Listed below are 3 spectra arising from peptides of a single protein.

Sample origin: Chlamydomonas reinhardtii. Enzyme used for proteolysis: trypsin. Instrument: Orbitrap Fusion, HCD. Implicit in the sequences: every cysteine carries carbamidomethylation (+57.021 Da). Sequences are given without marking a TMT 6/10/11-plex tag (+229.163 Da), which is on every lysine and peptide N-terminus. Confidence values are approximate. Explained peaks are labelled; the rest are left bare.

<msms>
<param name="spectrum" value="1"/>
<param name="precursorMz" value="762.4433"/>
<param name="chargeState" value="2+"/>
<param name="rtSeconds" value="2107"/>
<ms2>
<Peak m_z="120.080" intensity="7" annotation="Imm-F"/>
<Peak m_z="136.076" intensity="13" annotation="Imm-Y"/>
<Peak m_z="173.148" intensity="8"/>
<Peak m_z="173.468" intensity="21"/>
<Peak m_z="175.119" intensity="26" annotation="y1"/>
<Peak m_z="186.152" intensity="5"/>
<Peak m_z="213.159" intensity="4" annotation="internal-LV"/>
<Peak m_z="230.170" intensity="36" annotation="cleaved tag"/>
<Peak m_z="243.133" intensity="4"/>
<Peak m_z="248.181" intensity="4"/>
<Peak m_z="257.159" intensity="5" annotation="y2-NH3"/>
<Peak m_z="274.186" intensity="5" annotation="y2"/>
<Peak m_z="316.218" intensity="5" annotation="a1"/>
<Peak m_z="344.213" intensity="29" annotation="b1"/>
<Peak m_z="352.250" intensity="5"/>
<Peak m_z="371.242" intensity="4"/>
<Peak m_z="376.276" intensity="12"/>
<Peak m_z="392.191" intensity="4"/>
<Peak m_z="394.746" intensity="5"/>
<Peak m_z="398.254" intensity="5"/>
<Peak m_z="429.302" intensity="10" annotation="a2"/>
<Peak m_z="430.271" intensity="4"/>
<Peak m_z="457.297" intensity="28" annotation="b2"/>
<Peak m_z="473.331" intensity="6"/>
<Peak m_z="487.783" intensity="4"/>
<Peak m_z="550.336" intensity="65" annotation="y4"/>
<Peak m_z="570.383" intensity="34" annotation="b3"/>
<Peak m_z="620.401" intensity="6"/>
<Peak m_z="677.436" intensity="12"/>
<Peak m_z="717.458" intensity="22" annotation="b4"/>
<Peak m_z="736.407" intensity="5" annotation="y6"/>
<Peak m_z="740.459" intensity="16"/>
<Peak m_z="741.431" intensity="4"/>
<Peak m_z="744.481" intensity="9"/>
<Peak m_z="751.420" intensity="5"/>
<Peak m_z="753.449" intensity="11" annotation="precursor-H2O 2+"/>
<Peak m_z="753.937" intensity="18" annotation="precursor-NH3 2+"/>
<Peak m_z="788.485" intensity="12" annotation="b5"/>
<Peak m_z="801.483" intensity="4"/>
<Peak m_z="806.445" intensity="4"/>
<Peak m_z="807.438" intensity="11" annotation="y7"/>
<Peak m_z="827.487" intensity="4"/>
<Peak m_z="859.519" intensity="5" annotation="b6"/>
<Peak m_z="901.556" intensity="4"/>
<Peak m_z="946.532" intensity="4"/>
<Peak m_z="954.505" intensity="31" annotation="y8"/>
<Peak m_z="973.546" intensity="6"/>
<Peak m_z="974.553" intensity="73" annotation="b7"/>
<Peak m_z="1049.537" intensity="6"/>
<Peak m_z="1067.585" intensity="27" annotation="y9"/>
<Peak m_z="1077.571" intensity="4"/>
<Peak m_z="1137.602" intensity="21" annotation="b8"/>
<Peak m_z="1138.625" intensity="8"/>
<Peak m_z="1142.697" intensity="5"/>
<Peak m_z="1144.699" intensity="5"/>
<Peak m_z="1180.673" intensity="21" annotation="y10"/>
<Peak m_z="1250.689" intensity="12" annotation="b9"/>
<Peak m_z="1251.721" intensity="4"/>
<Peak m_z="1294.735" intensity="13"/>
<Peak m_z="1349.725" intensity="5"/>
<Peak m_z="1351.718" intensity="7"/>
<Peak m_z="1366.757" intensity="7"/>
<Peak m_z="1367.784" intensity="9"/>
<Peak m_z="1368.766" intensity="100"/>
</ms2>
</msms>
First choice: NLLFAADYLVR
Certainty: confident
Runners-up: none

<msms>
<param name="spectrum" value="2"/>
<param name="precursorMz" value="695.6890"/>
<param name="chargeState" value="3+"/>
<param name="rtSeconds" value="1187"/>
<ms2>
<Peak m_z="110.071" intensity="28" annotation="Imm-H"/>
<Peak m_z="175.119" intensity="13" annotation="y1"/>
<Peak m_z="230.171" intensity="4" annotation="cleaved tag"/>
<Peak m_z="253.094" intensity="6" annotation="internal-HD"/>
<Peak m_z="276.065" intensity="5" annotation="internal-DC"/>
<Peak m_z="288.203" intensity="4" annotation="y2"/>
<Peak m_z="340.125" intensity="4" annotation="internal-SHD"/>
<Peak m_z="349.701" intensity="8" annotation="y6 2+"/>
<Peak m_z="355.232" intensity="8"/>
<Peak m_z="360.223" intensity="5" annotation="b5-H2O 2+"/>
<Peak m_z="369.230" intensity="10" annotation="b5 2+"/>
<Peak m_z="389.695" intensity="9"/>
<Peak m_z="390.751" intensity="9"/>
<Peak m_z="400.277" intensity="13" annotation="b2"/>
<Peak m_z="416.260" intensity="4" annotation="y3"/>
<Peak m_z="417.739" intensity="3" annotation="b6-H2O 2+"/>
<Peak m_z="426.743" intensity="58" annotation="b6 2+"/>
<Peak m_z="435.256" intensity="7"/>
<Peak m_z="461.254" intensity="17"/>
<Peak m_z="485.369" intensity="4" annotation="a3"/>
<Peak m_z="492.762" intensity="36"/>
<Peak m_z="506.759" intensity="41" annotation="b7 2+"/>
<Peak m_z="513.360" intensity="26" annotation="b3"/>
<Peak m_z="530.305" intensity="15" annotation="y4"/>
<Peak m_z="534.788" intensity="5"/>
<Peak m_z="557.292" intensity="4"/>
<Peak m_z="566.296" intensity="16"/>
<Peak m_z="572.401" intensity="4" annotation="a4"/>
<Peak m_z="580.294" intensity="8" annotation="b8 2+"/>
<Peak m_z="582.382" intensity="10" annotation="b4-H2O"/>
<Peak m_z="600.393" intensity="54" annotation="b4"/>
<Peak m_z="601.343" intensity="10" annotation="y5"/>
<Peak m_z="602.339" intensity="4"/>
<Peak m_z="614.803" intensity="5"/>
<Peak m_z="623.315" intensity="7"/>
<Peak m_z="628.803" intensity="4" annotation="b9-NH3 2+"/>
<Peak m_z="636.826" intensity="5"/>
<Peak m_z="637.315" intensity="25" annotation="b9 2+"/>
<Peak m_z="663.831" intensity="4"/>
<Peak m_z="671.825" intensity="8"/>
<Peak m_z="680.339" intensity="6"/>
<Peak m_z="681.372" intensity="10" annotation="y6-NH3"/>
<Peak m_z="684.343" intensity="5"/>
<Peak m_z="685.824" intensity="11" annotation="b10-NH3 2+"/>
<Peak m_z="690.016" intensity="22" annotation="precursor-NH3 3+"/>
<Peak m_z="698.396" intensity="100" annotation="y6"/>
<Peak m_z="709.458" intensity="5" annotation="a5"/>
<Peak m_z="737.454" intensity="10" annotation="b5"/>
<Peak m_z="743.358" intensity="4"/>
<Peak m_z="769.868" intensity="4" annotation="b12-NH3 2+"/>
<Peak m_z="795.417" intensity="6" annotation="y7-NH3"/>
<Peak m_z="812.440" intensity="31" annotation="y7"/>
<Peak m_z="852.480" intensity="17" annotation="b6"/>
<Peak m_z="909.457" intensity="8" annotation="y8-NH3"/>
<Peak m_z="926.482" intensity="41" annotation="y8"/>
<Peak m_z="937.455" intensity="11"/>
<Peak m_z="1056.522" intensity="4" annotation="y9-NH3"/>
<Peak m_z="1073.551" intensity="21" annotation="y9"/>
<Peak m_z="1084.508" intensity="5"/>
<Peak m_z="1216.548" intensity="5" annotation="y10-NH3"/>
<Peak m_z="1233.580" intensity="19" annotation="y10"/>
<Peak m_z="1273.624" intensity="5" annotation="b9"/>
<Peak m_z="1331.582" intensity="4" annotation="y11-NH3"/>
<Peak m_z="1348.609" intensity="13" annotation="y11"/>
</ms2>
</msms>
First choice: GLISHDCFNNPANQLR
Certainty: confident
Runners-up: none

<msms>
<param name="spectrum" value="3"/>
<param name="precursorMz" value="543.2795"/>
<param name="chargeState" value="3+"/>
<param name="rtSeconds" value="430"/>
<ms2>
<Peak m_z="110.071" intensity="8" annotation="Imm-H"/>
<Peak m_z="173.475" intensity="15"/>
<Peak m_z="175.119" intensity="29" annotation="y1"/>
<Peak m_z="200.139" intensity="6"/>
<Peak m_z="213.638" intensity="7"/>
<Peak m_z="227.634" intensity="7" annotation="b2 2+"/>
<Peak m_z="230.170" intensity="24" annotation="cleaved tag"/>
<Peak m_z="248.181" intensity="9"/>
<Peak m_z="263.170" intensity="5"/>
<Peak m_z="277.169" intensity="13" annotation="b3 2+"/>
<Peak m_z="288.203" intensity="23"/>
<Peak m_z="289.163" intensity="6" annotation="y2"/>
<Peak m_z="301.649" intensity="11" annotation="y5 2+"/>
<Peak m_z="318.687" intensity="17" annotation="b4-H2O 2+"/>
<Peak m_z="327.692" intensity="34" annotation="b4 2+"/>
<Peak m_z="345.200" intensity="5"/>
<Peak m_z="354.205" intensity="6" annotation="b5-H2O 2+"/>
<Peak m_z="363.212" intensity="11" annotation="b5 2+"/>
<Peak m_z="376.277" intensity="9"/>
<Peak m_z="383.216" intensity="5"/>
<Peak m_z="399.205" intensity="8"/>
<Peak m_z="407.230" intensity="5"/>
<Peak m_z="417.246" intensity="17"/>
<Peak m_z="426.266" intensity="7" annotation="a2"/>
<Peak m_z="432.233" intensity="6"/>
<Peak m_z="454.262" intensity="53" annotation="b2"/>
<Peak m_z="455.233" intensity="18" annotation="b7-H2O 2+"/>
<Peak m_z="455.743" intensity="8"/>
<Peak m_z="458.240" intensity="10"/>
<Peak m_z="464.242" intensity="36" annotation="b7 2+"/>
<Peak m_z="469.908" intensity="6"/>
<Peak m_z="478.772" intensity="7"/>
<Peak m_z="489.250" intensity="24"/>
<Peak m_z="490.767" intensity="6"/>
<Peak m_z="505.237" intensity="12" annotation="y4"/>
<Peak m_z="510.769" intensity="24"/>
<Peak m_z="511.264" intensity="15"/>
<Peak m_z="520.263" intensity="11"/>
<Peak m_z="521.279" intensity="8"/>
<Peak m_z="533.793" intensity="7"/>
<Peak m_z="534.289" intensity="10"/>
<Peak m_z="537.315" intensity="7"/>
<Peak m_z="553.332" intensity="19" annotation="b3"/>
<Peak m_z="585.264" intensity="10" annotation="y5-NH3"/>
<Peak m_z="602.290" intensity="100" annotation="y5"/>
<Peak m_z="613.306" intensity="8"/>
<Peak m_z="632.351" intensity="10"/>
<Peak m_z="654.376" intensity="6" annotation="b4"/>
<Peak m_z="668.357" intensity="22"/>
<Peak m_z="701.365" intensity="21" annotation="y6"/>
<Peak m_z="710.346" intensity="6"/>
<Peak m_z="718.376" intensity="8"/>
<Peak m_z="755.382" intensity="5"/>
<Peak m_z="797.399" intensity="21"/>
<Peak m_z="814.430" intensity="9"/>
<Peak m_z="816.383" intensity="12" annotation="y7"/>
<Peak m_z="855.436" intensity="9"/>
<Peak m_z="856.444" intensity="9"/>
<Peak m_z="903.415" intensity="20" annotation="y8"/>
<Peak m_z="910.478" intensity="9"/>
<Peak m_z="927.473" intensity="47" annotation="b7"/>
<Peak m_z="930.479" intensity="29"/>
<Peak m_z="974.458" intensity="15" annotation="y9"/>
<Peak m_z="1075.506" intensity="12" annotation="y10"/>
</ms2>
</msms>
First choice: SHVTASDVPSENR
Certainty: confident
Runners-up: none

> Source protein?
Endoglucanase (CHLRE_06g270500v5, A0A2K3DNC9).

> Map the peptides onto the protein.
GLISHDCFNNPANQLR (119-134), NLLFAADYLVR (403-413), SHVTASDVPSENR (414-426).

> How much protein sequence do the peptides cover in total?
Coverage by residue: 40 of 1073 (4%).